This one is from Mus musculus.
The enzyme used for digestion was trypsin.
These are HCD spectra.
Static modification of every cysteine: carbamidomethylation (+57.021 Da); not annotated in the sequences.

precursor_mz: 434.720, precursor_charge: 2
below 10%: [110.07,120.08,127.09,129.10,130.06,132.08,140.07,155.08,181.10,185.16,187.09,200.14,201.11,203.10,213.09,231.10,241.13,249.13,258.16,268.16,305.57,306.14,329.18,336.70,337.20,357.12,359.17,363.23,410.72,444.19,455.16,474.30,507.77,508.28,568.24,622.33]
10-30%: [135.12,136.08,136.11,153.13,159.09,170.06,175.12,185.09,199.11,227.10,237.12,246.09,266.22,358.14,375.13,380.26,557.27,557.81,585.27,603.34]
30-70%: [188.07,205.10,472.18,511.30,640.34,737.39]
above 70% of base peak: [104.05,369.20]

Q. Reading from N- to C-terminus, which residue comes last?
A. Lysine (K)

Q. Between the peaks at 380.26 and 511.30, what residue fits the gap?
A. A gap of 131.04 fits methionine (M), residue mass 131.04.

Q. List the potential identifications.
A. MPEMNIK(+6)
Probability correct: 0.99
Close rivals: none

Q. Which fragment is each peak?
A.
- 104.05: immonium M
- 369.20: y6++
- 737.39: y6+
- 640.34: y5+
- 511.30: y4+
- 472.18: int(PEMN)
- 135.12: y1-H2O+
- 227.10: int(PE)
- 153.13: y1+
- 585.27: int(PEMNI)
- 136.11: y1-NH3+
- 380.26: y3+
- 199.11: int(PE-CO)
- 246.09: int(MN)
- 358.14: b3+
- 375.13: int(EMN)
- 266.22: y2+
- 622.33: y5-H2O+
- 357.12: int(EMN-H2O)
- 363.23: y3-NH3+
- 359.17: int(MNI)
- 201.11: a2+

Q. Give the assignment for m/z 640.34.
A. The signal at m/z 640.34 corresponds to y5+, namely the last 5 residues (EMNIK), charge 1+.

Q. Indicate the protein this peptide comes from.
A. AHNAK nucleoprotein (Ahnak, E9Q616), residues 935 to 941.

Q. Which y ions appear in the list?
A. y1, y2, y3, y4, y5 and y6.